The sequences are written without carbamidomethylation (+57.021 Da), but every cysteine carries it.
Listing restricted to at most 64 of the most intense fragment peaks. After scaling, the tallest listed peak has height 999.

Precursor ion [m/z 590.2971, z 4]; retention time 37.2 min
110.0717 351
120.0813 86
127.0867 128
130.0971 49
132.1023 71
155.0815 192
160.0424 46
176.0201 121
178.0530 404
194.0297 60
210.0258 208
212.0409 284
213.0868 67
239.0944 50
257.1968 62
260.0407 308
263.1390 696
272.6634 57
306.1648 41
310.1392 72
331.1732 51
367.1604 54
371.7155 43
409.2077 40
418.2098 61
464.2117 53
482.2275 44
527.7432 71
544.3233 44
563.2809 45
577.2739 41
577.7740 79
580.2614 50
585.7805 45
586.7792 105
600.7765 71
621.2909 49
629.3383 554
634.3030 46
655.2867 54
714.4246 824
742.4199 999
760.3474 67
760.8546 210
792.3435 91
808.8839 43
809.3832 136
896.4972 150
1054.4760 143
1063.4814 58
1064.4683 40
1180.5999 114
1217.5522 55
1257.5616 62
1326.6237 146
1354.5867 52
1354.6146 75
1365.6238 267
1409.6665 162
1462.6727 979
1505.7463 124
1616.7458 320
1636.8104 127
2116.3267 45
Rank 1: SSRQLGLPGPPDVPDHAAYHPF (confidence 90%)
Modifications: none
Formula: C107H156N30O31
Calculated mass: 2357.1553 Da
Mass error: +1.7 ppm
Intensity explained: 65%
Bond coverage: 10 of 21
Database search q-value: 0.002
Species: Homo sapiens
Measured neutral mass: 2357.159 Da
Assigned peaks:
  110.0717 Imm-H
  120.0813 Imm-F
  127.0867 PG-CO internal
  155.0815 PG internal
  213.0868 PD internal
  263.1390 y2+
  306.1648 b6-H2O++
  310.1392 PPD internal
  331.1732 b3+
  367.1604 GPPD internal
  371.7155 b7++
  409.2077 PPDV internal
  464.2117 PGPPD internal
  527.7432 y9++
  563.2809 PGPPDV internal
  577.2739 y10++
  621.2909 PPDVPD internal
  629.3383 b6+
  634.3030 y5+
  655.2867 PDHAAY internal
  714.4246 a7+
  742.4199 b7+
  760.3474 y14++
  808.8839 y15++
  896.4972 b9+
  1054.4760 y9+
  1365.6238 y12+
  1462.6727 y13+
  1616.7458 y15+
  1636.8104 b16-NH3+

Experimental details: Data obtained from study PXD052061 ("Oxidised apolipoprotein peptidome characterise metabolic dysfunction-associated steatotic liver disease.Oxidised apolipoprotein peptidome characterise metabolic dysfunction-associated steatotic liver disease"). Material from Homo sapiens was analysed. Sample conditions: material: serum. The peptides were measured without protease digestion. Acquired on Q Exactive.